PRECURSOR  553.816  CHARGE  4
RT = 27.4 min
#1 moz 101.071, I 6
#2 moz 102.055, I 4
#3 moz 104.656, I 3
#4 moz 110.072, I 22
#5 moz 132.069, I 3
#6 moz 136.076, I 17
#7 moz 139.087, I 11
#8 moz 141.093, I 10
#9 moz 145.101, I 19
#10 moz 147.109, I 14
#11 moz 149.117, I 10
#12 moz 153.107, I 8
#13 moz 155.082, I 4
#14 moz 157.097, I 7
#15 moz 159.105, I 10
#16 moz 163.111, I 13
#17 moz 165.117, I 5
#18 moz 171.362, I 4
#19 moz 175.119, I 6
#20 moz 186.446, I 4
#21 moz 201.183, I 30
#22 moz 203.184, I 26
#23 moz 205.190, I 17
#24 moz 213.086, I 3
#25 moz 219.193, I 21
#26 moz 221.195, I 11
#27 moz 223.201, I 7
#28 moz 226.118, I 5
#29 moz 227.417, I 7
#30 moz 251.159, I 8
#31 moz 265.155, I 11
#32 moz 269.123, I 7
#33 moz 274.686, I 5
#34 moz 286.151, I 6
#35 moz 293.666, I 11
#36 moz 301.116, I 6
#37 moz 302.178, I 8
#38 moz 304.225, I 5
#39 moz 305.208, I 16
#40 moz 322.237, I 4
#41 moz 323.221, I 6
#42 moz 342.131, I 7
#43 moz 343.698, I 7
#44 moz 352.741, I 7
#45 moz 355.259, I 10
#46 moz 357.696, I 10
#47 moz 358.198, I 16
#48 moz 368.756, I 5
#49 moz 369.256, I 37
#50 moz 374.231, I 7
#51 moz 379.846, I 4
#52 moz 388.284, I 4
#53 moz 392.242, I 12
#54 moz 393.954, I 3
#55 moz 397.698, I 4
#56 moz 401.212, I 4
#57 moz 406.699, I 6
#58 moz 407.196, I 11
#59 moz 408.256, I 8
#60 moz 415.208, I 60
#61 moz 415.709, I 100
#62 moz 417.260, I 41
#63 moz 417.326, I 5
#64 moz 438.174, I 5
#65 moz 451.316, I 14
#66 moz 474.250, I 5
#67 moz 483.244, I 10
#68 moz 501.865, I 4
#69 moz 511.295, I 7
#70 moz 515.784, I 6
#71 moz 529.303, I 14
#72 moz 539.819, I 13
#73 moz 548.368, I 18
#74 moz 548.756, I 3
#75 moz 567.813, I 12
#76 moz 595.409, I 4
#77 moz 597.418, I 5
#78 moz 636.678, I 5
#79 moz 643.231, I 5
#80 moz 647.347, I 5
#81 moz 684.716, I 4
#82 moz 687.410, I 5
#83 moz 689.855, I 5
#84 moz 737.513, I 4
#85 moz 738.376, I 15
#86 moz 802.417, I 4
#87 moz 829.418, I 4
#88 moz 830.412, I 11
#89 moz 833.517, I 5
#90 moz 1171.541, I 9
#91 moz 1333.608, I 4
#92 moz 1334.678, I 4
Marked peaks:
- 451.316: y1 +K[+304.2054]
- 548.368: y2 +P
- 274.686: y2 2+
- 352.741: y3 2+ +R
- 833.517: y4 +E
- 417.260: y4 2+
- 567.813: y6 2+ +WD
- 689.855: y8 2+ +ED
- 738.376: y9 2+ +P
- 737.513: b1 +[+304.2054]-K[+304.2054]
- 369.256: b1 2+
- 539.819: b4 2+ +PED
- 408.256: y4-H2O 2+
- 102.055: immonium E
Possible identities: {"[+304.2054]-K[+304.2054]PEDWDERPK[+304.2054]": "very high, 99%"}
Elemental formula: C78[13C]21H158N25[15N]3O28 | Calculated mass: 2211.2416 Da | Share of listed intensity explained: 19% | Bonds covered: 7 of 9 | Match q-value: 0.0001 | Precursor neutral mass: 2211.235 Da

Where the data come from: The analysed material came from Capra hircus. Sample details: strain: Anhui white goat; material: ovary; itraq mix: prepubertal and pubertal ovaries. Digestion enzyme: trypsin. MS/MS acquired on Q Exactive HF.